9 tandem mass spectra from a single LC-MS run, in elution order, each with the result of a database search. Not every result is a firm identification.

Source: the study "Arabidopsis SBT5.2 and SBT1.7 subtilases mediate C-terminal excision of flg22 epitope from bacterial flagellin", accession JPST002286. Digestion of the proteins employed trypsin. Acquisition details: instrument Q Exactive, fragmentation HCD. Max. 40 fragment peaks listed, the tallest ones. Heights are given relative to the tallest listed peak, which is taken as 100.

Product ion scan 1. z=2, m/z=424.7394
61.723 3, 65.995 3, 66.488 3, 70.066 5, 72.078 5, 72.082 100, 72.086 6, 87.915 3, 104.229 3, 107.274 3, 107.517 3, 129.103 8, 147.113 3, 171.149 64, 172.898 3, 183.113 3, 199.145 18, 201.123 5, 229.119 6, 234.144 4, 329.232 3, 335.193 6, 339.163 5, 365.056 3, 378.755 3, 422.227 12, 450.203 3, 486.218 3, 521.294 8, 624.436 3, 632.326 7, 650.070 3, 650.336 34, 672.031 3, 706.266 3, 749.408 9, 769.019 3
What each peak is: 147.113 y1; 234.144 y2; 335.193 y3; 422.227 y4; 521.294 y5; 650.336 y6; 749.408 y7; 199.145 b2; 129.103 y1-H2O; 632.326 y6-H2O; 171.149 a2; 201.123 internal VE-CO; 229.119 internal VE; 72.082 imm V
Sequence: VVEVSTSK (confident, 98%)
PTMs: none; Calculated monoisotopic mass: 847.4651 Da; Error: -1.0 ppm; Share of listed intensity explained: 78%; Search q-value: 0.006; Observed mass: 847.464 Da

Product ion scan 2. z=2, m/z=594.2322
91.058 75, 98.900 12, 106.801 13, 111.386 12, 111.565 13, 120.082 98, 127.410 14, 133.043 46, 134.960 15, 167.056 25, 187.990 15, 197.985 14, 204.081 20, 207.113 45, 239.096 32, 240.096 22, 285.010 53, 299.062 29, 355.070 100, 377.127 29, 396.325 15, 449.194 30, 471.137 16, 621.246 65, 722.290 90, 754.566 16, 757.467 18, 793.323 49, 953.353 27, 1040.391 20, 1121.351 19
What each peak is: 449.194 y4; 621.246 y6; 722.290 y7; 793.323 y8; 953.353 y9; 1040.391 y10; 377.127 b3-H2O; 207.113 a2; 120.082 imm F; 133.043 imm C(cam)
Sequence: FSC(cam)ATGDC(cam)GGR (confident, 98%)
PTMs: carbamidomethylation on C3 and carbamidomethylation on C8; Calculated monoisotopic mass: 1186.4495 Da; Error: +0.3 ppm; Share of listed intensity explained: 48%; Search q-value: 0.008; Observed mass: 1186.450 Da

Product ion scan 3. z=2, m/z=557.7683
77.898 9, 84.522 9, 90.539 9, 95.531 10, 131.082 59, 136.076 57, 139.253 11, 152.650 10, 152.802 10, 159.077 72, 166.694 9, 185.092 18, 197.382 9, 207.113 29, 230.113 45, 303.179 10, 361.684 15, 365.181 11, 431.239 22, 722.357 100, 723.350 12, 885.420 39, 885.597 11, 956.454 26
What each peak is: 303.179 y3; 431.239 y4; 722.357 y6; 361.684 y6++; 885.420 y7; 956.454 y8; 159.077 b2; 230.113 b3; 131.082 a2; 136.076 imm Y
Sequence: SAAYYQQGAR (fairly confident, 85%)
PTMs: none; Calculated monoisotopic mass: 1113.5203 Da; Error: +1.5 ppm; Share of listed intensity explained: 73%; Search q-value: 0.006; Observed mass: 1113.522 Da

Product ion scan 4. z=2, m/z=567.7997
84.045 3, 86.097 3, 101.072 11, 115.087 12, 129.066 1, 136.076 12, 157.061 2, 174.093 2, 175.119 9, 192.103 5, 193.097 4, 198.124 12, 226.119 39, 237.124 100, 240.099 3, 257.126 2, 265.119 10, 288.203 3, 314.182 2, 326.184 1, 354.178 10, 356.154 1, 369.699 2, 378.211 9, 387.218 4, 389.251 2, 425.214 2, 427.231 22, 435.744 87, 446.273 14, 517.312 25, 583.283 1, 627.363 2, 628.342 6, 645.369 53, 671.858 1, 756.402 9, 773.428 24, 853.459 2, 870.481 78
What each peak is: 175.119 y1; 288.203 y2; 389.251 y3; 446.273 y4; 517.312 y5; 645.369 y6; 773.428 y7; 387.218 y7++; 870.481 y8; 435.744 y8++; 265.119 b2; 627.363 y6-H2O; 628.342 y6-NH3; 314.182 y6-H2O++; 756.402 y7-NH3; 378.211 y7-H2O++; 853.459 y8-NH3; 427.231 y8-NH3++; 237.124 a2; 129.066 internal AG; 198.124 internal PQ-CO; 226.119 internal PQ; 257.126 internal QQ; 354.178 internal PQQ; 425.214 internal PQQA; 583.283 internal PQQAGT; 84.045 imm Q-NH3; 86.097 imm L/I; 101.072 imm Q; 136.076 imm Y
Sequence: TYPQQAGTIR (confident, 99%)
PTMs: none; Calculated monoisotopic mass: 1133.5829 Da; Error: +1.7 ppm; Share of listed intensity explained: 94%; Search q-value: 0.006; Observed mass: 1133.585 Da

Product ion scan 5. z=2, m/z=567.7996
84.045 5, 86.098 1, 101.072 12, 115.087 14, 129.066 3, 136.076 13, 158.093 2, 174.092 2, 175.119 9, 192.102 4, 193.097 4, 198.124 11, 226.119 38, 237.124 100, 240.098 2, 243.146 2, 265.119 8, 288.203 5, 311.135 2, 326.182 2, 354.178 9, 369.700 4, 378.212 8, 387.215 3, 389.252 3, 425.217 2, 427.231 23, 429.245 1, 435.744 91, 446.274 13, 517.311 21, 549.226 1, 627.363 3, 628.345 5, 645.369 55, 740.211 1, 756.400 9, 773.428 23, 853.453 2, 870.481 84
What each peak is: 175.119 y1; 288.203 y2; 389.252 y3; 446.274 y4; 517.311 y5; 645.369 y6; 773.428 y7; 387.215 y7++; 870.481 y8; 435.744 y8++; 265.119 b2; 158.093 y1-NH3; 429.245 y4-NH3; 627.363 y6-H2O; 628.345 y6-NH3; 756.400 y7-NH3; 378.212 y7-H2O++; 853.453 y8-NH3; 427.231 y8-NH3++; 237.124 a2; 129.066 internal AG; 198.124 internal PQ-CO; 226.119 internal PQ; 354.178 internal PQQ; 425.217 internal PQQA; 84.045 imm Q-NH3; 86.098 imm L/I; 101.072 imm Q; 136.076 imm Y
Sequence: TYPQQAGTIR (confident, 99%)
PTMs: none; Calculated monoisotopic mass: 1133.5829 Da; Error: +1.5 ppm; Share of listed intensity explained: 94%; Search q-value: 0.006; Observed mass: 1133.585 Da

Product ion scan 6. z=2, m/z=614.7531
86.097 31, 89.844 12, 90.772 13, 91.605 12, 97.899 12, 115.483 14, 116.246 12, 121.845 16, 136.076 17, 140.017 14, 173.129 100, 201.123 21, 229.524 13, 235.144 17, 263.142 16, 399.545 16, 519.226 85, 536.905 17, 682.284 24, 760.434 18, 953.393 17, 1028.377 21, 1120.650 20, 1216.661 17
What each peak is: 519.226 y4; 682.284 y5; 1028.377 y8; 201.123 b2; 173.129 a2; 86.097 imm L/I; 136.076 imm Y
Sequence: SIDC(cam)AYPC(cam)DK (leaning, 65%)
Observed mass: 1227.492 Da

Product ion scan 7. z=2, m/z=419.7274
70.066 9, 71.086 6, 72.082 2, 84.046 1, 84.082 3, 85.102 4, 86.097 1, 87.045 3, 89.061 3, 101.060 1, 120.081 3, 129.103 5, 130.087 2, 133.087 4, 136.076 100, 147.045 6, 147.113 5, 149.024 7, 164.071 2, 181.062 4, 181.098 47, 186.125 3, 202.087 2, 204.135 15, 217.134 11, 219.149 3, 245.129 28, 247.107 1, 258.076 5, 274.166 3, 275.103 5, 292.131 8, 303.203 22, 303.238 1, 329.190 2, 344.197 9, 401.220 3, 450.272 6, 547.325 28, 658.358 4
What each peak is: 147.113 y1; 204.135 y2; 303.203 y3; 450.272 y4; 547.325 y5; 274.166 y5++; 292.131 b2; 129.103 y1-H2O; 130.087 y1-NH3; 186.125 y2-H2O; 658.358 y6-NH3; 275.103 b2-NH3; 217.134 internal PF-CO; 245.129 internal PF; 344.197 internal PFV; 401.220 internal PFVG; 70.066 imm P; 72.082 imm V; 84.046 imm Q-NH3; 84.082 imm K-NH3; 120.081 imm F; 136.076 imm Y
Sequence: YQPFVGK (fairly confident, 90%)
PTMs: none; Calculated monoisotopic mass: 837.4385 Da; Error: +2.1 ppm; Share of listed intensity explained: 73%; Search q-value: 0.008; Observed mass: 837.440 Da

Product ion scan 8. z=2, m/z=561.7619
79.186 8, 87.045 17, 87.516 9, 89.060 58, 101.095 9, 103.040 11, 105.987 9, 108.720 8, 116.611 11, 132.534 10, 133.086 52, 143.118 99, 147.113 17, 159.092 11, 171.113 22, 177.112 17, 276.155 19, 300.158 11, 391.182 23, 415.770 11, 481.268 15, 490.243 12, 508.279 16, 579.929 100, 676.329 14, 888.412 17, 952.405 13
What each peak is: 147.113 y1; 276.155 y2; 391.182 y3; 490.243 y4; 676.329 y5; 952.405 y7; 171.113 b2; 300.158 b3; 888.412 y7-CH4SO; 143.118 a2; 159.092 imm W
Sequence: AVEM(ox)WVDEK (confident, 98%)
PTMs: oxidation on M4; Calculated monoisotopic mass: 1121.5063 Da; Error: +2.6 ppm; Share of listed intensity explained: 42%; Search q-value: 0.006; Observed mass: 1121.509 Da

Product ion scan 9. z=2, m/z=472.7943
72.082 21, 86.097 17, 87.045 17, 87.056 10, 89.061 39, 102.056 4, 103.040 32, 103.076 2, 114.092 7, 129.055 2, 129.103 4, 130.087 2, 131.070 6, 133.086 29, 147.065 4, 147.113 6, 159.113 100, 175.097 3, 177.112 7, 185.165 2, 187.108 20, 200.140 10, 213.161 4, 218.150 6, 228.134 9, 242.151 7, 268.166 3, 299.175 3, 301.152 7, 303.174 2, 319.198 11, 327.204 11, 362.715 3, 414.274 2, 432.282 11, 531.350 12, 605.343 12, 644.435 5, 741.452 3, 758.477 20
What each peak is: 147.113 y1; 218.150 y2; 319.198 y3; 432.282 y4; 531.350 y5; 644.435 y6; 758.477 y7; 187.108 b2; 301.152 b3; 129.103 y1-H2O; 130.087 y1-NH3; 200.140 y2-H2O; 414.274 y4-H2O; 741.452 y7-NH3; 159.113 a2; 185.165 internal LV-CO; 213.161 internal LV; 228.134 internal NL; 327.204 internal VNL; 72.082 imm V; 86.097 imm L/I; 87.056 imm N
Sequence: SVNLVLTAK (confident, 99%)
PTMs: none; Calculated monoisotopic mass: 943.5702 Da; Error: +4.0 ppm; Share of listed intensity explained: 62%; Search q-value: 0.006; Observed mass: 943.574 Da